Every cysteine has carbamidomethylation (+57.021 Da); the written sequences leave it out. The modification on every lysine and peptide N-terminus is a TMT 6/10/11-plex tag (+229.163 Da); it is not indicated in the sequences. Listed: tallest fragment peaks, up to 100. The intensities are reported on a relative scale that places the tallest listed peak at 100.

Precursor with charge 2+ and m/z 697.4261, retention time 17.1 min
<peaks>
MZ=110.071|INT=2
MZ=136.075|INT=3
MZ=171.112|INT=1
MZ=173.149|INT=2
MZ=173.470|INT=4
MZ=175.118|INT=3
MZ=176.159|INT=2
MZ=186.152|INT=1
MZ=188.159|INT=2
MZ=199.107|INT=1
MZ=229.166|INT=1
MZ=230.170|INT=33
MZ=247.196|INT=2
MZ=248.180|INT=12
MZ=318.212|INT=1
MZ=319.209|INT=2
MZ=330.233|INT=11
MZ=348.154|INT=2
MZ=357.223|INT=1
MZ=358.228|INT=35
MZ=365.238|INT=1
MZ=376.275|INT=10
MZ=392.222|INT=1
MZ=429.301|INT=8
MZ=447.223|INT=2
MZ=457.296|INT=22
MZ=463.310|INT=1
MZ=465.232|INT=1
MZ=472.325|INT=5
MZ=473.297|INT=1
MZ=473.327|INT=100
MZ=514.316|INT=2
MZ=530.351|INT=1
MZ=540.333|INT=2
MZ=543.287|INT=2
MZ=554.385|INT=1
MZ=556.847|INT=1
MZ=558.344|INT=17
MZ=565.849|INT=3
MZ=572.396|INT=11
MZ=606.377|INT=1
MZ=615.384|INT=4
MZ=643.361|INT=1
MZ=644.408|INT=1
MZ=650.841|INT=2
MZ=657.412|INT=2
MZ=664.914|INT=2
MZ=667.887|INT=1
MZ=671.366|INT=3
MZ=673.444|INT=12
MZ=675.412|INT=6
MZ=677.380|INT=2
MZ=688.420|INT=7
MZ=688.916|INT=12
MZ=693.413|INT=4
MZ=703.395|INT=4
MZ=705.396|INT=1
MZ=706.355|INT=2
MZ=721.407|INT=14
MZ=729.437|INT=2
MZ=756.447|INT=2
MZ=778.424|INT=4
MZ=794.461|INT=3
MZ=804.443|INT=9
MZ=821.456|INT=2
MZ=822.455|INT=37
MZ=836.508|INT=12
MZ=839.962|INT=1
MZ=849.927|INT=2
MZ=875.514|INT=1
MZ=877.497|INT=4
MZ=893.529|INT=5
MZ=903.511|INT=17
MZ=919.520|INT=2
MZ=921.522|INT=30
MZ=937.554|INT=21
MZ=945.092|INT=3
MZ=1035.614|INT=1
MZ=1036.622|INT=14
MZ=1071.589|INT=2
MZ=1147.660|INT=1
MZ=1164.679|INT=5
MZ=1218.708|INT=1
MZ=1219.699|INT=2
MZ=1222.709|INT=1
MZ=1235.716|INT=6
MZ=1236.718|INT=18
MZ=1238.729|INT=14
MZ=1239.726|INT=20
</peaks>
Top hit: QVTYTVPK - 0.99
Theoretical neutral mass: 1392.8382 Da; Precursor mass error: -0.4 ppm; Matched intensity: 71%; Bonds covered: 7 of 7; Protein: Uncharacterized protein (CTHT_0073170, G0SHS2); Protein positions: 168-175; Measured neutral mass: 1392.838 Da
Peak assignments: Y immonium (136.075); whole tag (230.170); a1 (330.233); b1 (358.228); y1 (376.275); a2 (429.301); b2 (457.296); int VTYT (465.232); y2 (473.327); a3 (530.351); b3-H2O (540.333); y3-H2O (554.385); b3 (558.344); y3 (572.396); y4 (673.444); p-H2O++ (688.420); p-NH3++ (688.916); a4 (693.413); b4-H2O (703.395); b4 (721.407); a5 (794.461); b5-H2O (804.443); b5 (822.455); y5 (836.508); a6 (893.529); b6-H2O (903.511); b6 (921.522); y6 (937.554); y7 (1036.622)

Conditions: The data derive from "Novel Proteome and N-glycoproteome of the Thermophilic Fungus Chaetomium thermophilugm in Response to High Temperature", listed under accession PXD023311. The sample was prepared from Thermochaetoides thermophila. Conditions of this sample: strain: CGMCC 3.17990; material: mycelium; medium: CCM medium; time: 3 days growth; temperature: 30, 50 and 55 °C mixed in one TMT set; fraction: 17. Protein digestion was performed with trypsin. Data were collected with HCD fragmentation on Q Exactive Plus.